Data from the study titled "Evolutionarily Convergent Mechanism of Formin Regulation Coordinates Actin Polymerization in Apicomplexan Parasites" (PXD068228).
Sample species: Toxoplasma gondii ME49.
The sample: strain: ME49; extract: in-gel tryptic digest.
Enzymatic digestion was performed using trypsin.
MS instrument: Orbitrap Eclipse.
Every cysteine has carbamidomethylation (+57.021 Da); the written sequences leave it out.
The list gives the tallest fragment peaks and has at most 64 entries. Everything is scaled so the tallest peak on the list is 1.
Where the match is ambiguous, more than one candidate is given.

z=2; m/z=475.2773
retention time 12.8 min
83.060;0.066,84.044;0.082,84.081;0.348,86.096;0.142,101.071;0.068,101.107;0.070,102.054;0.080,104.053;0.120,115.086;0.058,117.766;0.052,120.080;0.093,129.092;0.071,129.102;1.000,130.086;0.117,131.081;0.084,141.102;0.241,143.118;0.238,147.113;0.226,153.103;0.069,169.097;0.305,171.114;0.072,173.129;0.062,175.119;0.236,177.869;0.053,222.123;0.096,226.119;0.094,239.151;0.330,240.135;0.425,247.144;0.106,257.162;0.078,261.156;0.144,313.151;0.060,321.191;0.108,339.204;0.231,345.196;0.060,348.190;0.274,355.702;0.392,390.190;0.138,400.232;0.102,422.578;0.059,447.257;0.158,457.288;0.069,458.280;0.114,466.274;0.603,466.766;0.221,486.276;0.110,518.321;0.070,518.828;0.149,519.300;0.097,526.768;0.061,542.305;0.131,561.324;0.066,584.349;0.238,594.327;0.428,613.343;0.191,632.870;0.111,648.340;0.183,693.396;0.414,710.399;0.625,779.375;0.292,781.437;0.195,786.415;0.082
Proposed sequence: QKVFVSNK
Conf.: very high
Other contenders: -
Elemental formula: C43H72N12O12 | Theoretical neutral mass: 948.5393 Da | Matched intensity: 49% | Source protein: Ribosomal protein RPL10 (RPL10, A0A125YSQ4) | Position in protein: 163-170 | Precursor neutral mass: 948.540 Da
Peaks accounted for: 129.102 [y1-H2O+]; 466.274 [precursor-H2O++]; 594.327 [y5+]; 240.135 [b2-NH3+]; 693.396 [y6+]; 84.081 [immonium K-NH3]; 239.151 [b2-H2O+]; 348.190 [y3+]; 339.204 [b3-NH3+]; 147.113 [y1+]; 466.766 [precursor-NH3++]; 447.257 [y4+]; 261.156 [y2+]; 130.086 [y1-NH3+]; 486.276 [b4-NH3+]; 120.080 [immonium F]; 786.415 [b7-NH3+]; 84.044 [immonium Q-NH3]; 257.162 [b2+]; 101.107 [immonium K]; 101.071 [a1+]